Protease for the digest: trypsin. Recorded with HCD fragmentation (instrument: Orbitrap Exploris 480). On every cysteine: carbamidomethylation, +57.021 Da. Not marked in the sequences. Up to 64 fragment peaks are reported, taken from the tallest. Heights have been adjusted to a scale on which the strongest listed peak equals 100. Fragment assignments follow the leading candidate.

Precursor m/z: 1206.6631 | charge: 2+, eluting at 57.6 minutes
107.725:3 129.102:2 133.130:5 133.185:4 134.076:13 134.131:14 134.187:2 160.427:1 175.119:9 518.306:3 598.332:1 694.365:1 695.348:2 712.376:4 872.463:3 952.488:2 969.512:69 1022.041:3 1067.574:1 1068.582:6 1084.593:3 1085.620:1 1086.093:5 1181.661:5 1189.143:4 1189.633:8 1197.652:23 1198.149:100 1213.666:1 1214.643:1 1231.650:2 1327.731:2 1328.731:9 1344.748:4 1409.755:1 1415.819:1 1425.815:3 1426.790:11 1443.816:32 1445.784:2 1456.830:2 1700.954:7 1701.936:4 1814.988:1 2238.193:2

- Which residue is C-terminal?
  Arginine, written R.

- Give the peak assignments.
  - 175.12: y1 +R
- 518.31: y4 +SQK
- 872.46: y7 +PQE
- 969.51: y8 +P
- 1068.58: y9 +V
- 1181.66: y10 +L
- 1328.73: y11 +F
- 1456.83: y12 +K
- 1700.95: y14 +PF
- 1814.99: y15 +N
- 1022.04: y17²⁺ +NN
- 1086.09: y18²⁺ +K
- 598.33: b5
- 712.38: b6 +N
- 1084.59: b9 +PFK
- 1231.65: b10 +F
- 1344.75: b11 +L
- 1443.82: b12 +V
- 2238.19: b19
- 952.49: y8-NH3
- 694.37: b6-H2O
- 695.35: b6-NH3
- 1067.57: b9-NH3
- 1214.64: b10-NH3
- 1425.82: b12-H2O
- 1426.79: b12-NH3
- 1415.82: a12
- 1197.65: precursor-H2O²⁺
- 1198.15: precursor-NH3²⁺

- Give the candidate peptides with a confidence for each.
  QIKNNNPFKFLVPPQESQKR
Assignment confidence: 0.99